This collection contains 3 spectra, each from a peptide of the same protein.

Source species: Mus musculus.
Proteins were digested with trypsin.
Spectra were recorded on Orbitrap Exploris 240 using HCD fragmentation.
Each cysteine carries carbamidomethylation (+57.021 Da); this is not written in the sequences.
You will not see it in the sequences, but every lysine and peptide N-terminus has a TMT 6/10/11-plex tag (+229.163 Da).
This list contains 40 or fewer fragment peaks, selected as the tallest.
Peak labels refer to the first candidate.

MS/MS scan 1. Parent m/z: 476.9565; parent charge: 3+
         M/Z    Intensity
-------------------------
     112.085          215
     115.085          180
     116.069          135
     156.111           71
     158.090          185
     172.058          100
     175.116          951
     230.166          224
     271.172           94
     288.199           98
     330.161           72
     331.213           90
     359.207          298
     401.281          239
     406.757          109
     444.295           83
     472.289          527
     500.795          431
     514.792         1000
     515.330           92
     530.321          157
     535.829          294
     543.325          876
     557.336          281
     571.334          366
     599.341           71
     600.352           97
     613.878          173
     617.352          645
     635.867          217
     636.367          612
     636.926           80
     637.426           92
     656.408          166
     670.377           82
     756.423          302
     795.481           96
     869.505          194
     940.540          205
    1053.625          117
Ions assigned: {"112.085": "Imm-R-NH3", "158.090": "y1-NH3", "175.116": "y1", "230.166": "tag ion", "271.172": "y2-NH3", "288.199": "y2", "330.161": "internal SEL", "331.213": "a1", "359.207": "b1", "401.281": "y3", "406.757": "b5²⁺", "444.295": "a2", "472.289": "b2", "514.792": "b7²⁺", "515.330": "a3", "530.321": "y4", "535.829": "y9²⁺", "543.325": "b3", "571.334": "b8²⁺", "599.341": "y5-H2O", "617.352": "y5", "656.408": "b4", "756.423": "y6-NH3", "795.481": "b5-NH3", "869.505": "y7-NH3", "940.540": "y8-NH3", "1053.625": "y9-NH3"}
Putative IDs:
* ELALRSELIR 99%

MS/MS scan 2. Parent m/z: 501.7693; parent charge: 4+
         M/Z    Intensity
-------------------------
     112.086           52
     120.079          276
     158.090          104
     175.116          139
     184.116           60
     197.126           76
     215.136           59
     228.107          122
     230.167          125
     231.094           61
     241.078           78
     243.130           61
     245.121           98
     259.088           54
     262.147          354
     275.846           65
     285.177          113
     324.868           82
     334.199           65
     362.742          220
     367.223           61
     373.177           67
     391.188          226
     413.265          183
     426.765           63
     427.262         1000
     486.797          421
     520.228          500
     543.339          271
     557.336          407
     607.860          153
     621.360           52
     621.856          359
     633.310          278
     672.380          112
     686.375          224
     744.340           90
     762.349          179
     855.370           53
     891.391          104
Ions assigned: {"112.086": "Imm-R-NH3", "120.079": "Imm-F", "158.090": "y1-NH3", "175.116": "y1", "184.116": "b1²⁺", "215.136": "internal LE-CO", "230.167": "tag ion", "231.094": "internal EE-CO", "241.078": "internal EE-H2O", "243.130": "internal LE", "245.121": "y2-NH3", "259.088": "internal EE", "262.147": "y2", "285.177": "b3³⁺", "334.199": "b4³⁺", "362.742": "b2²⁺", "367.223": "b1", "373.177": "y3-H2O", "391.188": "y3", "427.262": "b3²⁺", "520.228": "y4", "557.336": "b5²⁺", "621.856": "b6²⁺", "633.310": "y5", "686.375": "b7²⁺", "744.340": "y6-H2O", "762.349": "y6", "891.391": "y7"}
Putative IDs:
* HKEFLEELEESR 99%

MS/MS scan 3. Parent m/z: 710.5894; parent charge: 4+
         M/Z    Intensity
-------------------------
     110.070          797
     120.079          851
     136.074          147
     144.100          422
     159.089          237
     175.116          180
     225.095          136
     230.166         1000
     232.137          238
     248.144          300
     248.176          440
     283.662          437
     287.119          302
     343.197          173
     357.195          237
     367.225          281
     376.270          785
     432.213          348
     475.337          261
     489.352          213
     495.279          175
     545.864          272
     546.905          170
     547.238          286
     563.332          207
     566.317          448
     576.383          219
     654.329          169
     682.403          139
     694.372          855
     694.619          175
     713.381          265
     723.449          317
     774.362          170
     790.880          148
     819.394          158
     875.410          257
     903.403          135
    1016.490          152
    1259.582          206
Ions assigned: {"110.070": "Imm-H", "120.079": "Imm-F", "159.089": "Imm-W", "175.116": "y1", "225.095": "internal SH", "230.166": "tag ion", "232.137": "y2", "248.144": "b2²⁺", "283.662": "b3²⁺", "357.195": "b4²⁺", "367.225": "b1", "432.213": "y4", "495.279": "b2", "547.238": "y5", "566.317": "b3", "713.381": "b4", "774.362": "y7", "790.880": "b12²⁺", "819.394": "b13²⁺", "903.403": "y8", "1016.490": "y9", "1259.582": "y11"}
Putative IDs:
* HQAFMAELASHQGWLENIDAEGR 99%

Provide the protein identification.
Spectrin beta chain, erythrocytic (Sptb, P15508).